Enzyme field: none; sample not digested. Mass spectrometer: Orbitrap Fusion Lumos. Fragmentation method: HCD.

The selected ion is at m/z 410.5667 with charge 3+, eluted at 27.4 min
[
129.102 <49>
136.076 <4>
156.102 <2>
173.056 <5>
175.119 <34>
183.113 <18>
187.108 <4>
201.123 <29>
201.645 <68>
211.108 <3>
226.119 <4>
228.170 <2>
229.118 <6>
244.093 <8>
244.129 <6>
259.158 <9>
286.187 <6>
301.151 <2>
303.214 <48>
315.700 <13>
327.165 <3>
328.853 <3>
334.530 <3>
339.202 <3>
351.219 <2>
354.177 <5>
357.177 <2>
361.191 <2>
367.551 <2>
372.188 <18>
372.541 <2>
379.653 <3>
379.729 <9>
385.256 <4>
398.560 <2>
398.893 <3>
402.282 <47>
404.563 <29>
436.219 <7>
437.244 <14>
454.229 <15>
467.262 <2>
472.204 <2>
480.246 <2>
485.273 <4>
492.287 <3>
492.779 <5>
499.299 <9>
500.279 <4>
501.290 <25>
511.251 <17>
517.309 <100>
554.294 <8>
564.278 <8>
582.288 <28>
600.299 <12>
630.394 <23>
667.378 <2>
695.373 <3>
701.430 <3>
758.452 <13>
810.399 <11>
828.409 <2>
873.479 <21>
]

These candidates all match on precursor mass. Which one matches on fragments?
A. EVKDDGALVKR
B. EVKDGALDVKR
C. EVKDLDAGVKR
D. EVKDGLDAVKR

Candidate B, EVKDGALDVKR. Matches (b and y ions) = 11 for A, 18 for B, 11 for C and 13 for D.

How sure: 0.99
Peak identities:
- 173.056: internal-DG
- 175.119: y1
- 201.123: a2
- 201.645: y3(2+)
- 211.108: b2-H2O
- 228.170: internal-VK
- 229.118: b2
- 244.093: internal-DGA
- 244.129: internal-KD
- 259.158: y4(2+)
- 286.187: y2-NH3
- 301.151: internal-KDG
- 303.214: y2
- 315.700: y5(2+)
- 334.530: y9(3+)
- 339.202: b3-H2O
- 351.219: y6(2+)
- 357.177: internal-DGAL
- 367.551: y10(3+)
- 372.188: internal-KDGA
- 379.729: y7(2+)
- 385.256: y3-NH3
- 402.282: y3
- 404.563: prec-H2O(3+)
- 437.244: y8(2+)
- 454.229: b4-H2O
- 492.287: y9-H2O(2+)
- 492.779: y9-NH3(2+)
- 499.299: y4-H2O
- 500.279: y4-NH3
- 501.290: y9(2+)
- 511.251: b5-H2O
- 517.309: y4
- 582.288: b6-H2O
- 600.299: b6
- 630.394: y5
- 695.373: b7-H2O
- 701.430: y6
- 758.452: y7
- 810.399: b8-H2O
- 828.409: b8
- 873.479: y8